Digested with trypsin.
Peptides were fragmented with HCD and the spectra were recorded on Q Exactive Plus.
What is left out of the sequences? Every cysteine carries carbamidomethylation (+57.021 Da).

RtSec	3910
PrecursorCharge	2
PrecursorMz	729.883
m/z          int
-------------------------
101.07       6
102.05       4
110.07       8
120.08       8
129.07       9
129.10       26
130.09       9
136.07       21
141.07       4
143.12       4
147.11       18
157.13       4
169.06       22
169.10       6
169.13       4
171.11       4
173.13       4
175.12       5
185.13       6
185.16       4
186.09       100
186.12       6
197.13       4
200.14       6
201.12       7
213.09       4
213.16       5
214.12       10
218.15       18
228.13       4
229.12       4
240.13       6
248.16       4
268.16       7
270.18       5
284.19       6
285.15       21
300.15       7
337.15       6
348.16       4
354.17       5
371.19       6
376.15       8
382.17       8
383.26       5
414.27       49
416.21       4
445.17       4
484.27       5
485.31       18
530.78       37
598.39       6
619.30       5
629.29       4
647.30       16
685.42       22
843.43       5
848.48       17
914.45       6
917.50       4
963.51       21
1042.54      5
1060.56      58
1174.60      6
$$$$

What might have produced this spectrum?
GQVNPDYSLAPVAK
Est. probability: 0.99

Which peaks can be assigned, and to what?
147.11: y1; 218.15: y2; 414.27: y4; 485.31: y5; 598.39: y6; 685.42: y7; 848.48: y8; 963.51: y9; 1060.56: y10; 530.78: y10²⁺; 1174.60: y11; 186.09: b2; 285.15: b3; 129.10: y1-H2O; 130.09: y1-NH3; 200.14: y2-H2O; 201.12: y2-NH3; 1042.54: y10-H2O; 169.06: b2-NH3; 382.17: b4-NH3; 143.12: int VA-CO; 157.13: int LA-CO; 169.10: int AP; 169.13: int PV-CO; 171.11: int VA; 185.13: int LA; 186.12: int VN-CO; 197.13: int PV; 213.09: int PD; 214.12: int VN; 228.13: int QV; 268.16: int APV; 376.15: int PDY; 647.30: int PDYSLA; 101.07: imm(Q); 136.07: imm(Y)

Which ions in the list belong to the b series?
b2 and b3.

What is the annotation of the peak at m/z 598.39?
m/z 598.39 is y6: the last 6 residues (LAPVAK), charge 1+.

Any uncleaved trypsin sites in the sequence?
None present.

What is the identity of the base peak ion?
The signal at m/z 186.09 corresponds to b2, namely the first 2 residues (GQ), charge 1+.